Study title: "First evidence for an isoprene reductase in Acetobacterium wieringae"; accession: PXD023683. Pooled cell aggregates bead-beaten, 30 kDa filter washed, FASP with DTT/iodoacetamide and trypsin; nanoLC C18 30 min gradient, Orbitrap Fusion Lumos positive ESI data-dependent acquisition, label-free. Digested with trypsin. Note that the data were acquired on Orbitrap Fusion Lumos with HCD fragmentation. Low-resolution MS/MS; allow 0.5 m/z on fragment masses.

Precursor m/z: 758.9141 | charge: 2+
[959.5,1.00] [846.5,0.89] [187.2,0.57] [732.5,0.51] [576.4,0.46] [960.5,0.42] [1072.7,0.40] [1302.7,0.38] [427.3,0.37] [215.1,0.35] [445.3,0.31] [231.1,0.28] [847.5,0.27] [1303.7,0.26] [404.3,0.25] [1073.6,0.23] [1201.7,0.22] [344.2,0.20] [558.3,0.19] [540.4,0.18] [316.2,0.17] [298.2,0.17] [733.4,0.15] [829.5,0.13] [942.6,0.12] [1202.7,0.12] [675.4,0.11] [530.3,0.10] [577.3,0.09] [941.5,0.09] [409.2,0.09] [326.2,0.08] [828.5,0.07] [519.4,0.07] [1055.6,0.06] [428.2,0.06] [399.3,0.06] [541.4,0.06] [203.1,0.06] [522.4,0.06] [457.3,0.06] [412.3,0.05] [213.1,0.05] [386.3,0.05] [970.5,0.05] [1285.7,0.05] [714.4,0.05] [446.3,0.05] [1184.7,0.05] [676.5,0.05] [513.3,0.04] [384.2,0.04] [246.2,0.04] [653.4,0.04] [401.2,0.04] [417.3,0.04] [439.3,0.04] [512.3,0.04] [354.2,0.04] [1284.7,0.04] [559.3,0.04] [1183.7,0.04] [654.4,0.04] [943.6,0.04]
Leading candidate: TLTEIINGVGDGTVK
Probability correct: 99%
Mods: none
Matched intensity: 87%
Bond coverage: 11 of 14
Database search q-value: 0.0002
Residues the ladder does not order: T1-L2, G12-T13, V14-K15
Peak labels: 959.5 -> y10, 846.5 -> y9, 187.2 -> a2, 732.5 -> y8, 576.4 -> y6, 960.5 -> y10 iso1, 1072.7 -> y11, 1302.7 -> y13, 427.3 -> b4-H2O, 215.1 -> b2, 445.3 -> b4, 847.5 -> y9 iso1, 1303.7 -> y13 iso1, 404.3 -> y4, 1073.6 -> y11 iso1, 1201.7 -> y12, 558.3 -> b5, 540.4 -> b5-H2O, 316.2 -> b3, 298.2 -> b3-H2O, 733.4 -> y8 iso1, 829.5 -> y9-NH3, 942.6 -> y10-NH3, 1202.7 -> y12 iso1, 675.4 -> y7, 530.3 -> a5, 577.3 -> y6 iso1, 941.5 -> b9 or y10-H2O, 828.5 -> y9-H2O, 519.4 -> y5, 1055.6 -> y11-NH3, 386.3 -> y4-H2O, 970.5 -> a10, 1285.7 -> y13-NH3, 714.4 -> y8-H2O, 446.3 -> b4 iso1, 1184.7 -> y12-NH3, 676.5 -> y7 iso1, 246.2 -> y2, 653.4 -> b6-H2O, 417.3 -> a4, 1284.7 -> y13-H2O, 1183.7 -> y12-H2O, 943.6 -> y10-NH3 iso1